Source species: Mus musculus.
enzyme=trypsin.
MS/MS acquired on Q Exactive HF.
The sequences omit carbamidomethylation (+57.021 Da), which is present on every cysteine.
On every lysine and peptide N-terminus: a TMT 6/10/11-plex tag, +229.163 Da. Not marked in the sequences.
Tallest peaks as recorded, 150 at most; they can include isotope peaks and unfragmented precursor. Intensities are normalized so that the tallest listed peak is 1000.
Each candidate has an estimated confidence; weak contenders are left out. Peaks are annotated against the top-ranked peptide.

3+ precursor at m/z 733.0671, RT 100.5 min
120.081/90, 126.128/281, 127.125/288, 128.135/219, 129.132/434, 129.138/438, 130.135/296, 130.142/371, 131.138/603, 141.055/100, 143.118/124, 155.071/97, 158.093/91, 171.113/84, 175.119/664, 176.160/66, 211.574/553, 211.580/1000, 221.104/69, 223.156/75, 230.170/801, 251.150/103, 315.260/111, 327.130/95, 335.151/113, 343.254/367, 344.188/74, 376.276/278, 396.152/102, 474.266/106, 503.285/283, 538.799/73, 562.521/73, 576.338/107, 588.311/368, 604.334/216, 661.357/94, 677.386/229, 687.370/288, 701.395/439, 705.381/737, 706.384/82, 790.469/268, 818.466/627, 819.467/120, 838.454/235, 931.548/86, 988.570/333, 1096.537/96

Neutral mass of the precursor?
A neutral mass of 2196.179 Da follows from (m/z − 1.00728) × 3.

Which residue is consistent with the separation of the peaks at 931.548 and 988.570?
Observed difference: 57.022. Matching residue: glycine (G). Residue mass: 57.021.

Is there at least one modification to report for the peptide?
No.

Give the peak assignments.
ion	m/z
y1	175.119
y4	474.266
y5	588.311
y6	701.395
y7	838.454
y9	1096.537
b1	343.254
b2	503.285
b3	604.334
b4	705.381
b5	818.466
b6	931.548
b7	988.570
y1-NH3	158.093
b4-H2O	687.370
a1	315.260
a3	576.338
a4	677.386
a5	790.469
int(IG-CO)	143.118
int(IG)	171.113
int(HL-CO)	223.156
int(HL)	251.150
int(EEH)	396.152
cleaved tag	230.170
tag reporter	126.128
tag reporter	127.125
tag reporter	128.135
tag reporter	129.132
tag reporter	129.138
tag reporter	130.135
tag reporter	130.142
tag reporter	131.138
b4 iso1	706.384
b5 iso1	819.467

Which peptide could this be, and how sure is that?
ICTTLIGLEEHLNALDR (confident)

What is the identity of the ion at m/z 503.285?
It is b2 at m/z 503.285: the first 2 residues (IC), charge 1+.

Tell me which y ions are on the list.
y1, y4, y5, y6, y7 and y9.

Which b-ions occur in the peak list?
b1, b2, b3, b4, b5, b6 and b7.

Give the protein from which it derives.
Triokinase/FMN cyclase (Tkfc, Q8VC30), residues 381 to 397.